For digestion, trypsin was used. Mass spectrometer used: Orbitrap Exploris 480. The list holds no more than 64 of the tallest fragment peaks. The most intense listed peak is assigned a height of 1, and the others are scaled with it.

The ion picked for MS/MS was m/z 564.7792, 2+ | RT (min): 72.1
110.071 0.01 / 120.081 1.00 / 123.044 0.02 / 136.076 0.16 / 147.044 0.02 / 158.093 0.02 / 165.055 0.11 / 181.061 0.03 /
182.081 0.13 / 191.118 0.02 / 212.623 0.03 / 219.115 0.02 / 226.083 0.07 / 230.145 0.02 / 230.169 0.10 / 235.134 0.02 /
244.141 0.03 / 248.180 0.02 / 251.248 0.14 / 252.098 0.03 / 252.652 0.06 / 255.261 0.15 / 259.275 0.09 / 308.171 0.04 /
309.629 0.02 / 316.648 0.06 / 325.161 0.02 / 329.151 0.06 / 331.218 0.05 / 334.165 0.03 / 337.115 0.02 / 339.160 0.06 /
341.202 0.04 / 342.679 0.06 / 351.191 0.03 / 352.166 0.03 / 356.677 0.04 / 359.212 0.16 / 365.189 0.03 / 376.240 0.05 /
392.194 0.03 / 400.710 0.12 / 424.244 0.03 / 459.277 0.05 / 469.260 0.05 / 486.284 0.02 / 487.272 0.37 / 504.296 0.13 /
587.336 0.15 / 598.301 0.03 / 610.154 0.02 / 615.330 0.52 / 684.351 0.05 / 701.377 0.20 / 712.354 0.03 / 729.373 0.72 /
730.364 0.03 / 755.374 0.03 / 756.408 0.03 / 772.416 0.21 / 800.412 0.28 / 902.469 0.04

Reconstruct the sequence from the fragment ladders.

The precursor m/z of 564.7792 at charge 2+ translates to a neutral mass of 1127.544 Da.

b series read N-terminus first; origin at a proton (1.007):
b1 359.212: +358.205 = E with the terminal +229.16
b2 487.272: +128.060 = Q
b3 615.330: +128.058 = Q
b4 729.373: +114.043 = N
b5 800.412: +71.039 = A
Gap between the last b ion and the whole peptide (MH+, less water): 310.13 = possibly F + Y (order not shown)

Putting the steps together: (tmt)-EQQNA[310.13]. This is not a full sequence.

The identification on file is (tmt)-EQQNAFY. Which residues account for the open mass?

Gap 310.13 -> FY (310.132)
Its calculated mass is 1127.545 Da, and the precursor gives 1127.544.

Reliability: firm, 99%
Labelled peaks: [(120.081, "imm(F)"), (136.076, "imm(Y)"), (182.081, "y1"), (191.118, "int. AF-CO"), (219.115, "int. AF"), (230.169, "tag ion"), (329.151, "y2"), (331.218, "a1"), (359.212, "b1"), (459.277, "a2"), (469.260, "b2-H2O"), (487.272, "b2"), (587.336, "a3"), (598.301, "b3-NH3"), (615.330, "b3"), (701.377, "a4"), (729.373, "b4"), (772.416, "a5"), (800.412, "b5")]